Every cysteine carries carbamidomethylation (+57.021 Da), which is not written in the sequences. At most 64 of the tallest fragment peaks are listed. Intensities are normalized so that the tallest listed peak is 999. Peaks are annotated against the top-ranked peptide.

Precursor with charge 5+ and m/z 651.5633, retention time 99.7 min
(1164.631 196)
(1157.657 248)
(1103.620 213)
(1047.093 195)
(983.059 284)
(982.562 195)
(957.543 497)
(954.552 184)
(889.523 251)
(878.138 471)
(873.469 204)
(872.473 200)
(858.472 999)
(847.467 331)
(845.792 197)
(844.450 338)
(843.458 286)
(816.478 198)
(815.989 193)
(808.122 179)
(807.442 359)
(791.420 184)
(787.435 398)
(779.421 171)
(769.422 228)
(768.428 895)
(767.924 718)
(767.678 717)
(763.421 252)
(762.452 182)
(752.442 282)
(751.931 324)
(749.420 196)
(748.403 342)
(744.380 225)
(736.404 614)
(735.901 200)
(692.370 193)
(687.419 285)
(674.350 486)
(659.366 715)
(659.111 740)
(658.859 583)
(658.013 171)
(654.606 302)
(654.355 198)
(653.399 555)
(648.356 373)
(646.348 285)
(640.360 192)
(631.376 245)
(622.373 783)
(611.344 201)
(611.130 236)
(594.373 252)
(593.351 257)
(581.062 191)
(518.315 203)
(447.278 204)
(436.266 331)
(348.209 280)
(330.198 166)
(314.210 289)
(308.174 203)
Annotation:
ion	m/z
y6	762.45
y11^2+	687.42
y12^2+ +E	751.93
y13^2+ +K	815.99
y14^2+ +F	889.52
y14^3+	593.35
y16^2+ +GE	982.56
y18^2+ +NQ	1103.62
y20^3+ +TL	807.44
y21^3+ +D	845.79
y22^3+ +P	878.14
b6	622.37
b13^2+	674.35
a6	594.37
y16^2+ M+1	983.06
Possible peptides:
* SVKLGHPDTLNQGEFKELVRKDLQNFLK (strong)
Modifications: none; Molecular formula: C146H237N41O43; Theoretical neutral mass: 3252.7619 Da; Mass error: +5.6 ppm; Explained intensity: 22%; Bonds covered: 11 of 27; From protein: Protein S100-A9 (S100A9, P06702); Location: 23-50; Organism: Homo sapiens; Observed mass: 3252.780 Da; Stretches of unproven order: S1-H6, T9-L10, N11-Q12, L18-D22, L23-K28

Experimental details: Biological source: Homo sapiens. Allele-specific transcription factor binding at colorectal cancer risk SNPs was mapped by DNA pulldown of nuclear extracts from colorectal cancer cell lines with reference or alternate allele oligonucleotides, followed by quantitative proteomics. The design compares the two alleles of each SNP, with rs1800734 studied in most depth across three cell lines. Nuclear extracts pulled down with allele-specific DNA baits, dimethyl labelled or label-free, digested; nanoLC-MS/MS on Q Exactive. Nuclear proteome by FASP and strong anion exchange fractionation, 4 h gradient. These are HCD spectra.